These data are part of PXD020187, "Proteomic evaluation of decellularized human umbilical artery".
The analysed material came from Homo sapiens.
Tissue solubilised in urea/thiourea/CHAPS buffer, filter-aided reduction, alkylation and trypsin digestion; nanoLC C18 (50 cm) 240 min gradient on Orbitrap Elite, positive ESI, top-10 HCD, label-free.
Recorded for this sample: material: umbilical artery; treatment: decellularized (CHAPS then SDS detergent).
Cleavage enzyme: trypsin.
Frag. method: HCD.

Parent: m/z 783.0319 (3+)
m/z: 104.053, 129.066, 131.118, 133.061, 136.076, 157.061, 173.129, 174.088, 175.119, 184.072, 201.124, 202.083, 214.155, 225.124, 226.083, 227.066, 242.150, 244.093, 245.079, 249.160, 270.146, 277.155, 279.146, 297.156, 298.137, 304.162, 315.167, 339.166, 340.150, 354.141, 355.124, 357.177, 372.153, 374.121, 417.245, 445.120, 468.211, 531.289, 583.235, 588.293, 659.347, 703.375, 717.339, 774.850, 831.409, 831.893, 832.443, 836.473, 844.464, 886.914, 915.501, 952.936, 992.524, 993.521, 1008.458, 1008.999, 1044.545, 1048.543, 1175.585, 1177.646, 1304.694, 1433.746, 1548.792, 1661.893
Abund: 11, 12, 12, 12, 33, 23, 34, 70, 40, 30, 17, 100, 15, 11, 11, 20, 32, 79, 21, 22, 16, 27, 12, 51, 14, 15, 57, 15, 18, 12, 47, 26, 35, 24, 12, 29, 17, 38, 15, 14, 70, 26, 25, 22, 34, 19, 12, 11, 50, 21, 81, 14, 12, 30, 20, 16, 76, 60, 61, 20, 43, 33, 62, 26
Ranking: {"NSLQDQLDEEMEAK[+57.0215]QNLER": "90%"}
Mods: carbamidomethylation on K14 | Monoisotopic mass: 2346.0758 Da | Error: -0.8 ppm | Explained intensity: 61% | Source protein: Myosin-11 (MYH11, P35749) | Observed mass: 2346.074 Da
Fragment matches: y1 (175.119) | y2 (304.162) | y3 (417.245) | y4 (531.289) | y5 (659.347) | y6 (844.464) | y7 (915.501) | y8 (1044.545) | y9 (1175.585) | y9++ (588.293) | y11++ (717.339) | y12++ (774.850) | y15++ (952.936) | b2 (202.083) | b3 (315.167) | y14-NH3++ (886.914) | y16-NH3++ (1008.458) | b2-H2O (184.072) | b3-H2O (297.156) | b3-NH3 (298.137) | a2 (174.088) | internal-SL-CO (173.129) | internal-SL (201.124) | internal-LQ-CO (214.155) | internal-DE-H2O (227.066) | internal-LQ (242.150) | internal-QD (244.093) | internal-DE (245.079) | internal-LQD (357.177) | internal-QDQ (372.153) | internal-DEE (374.121) | immonium M (104.053)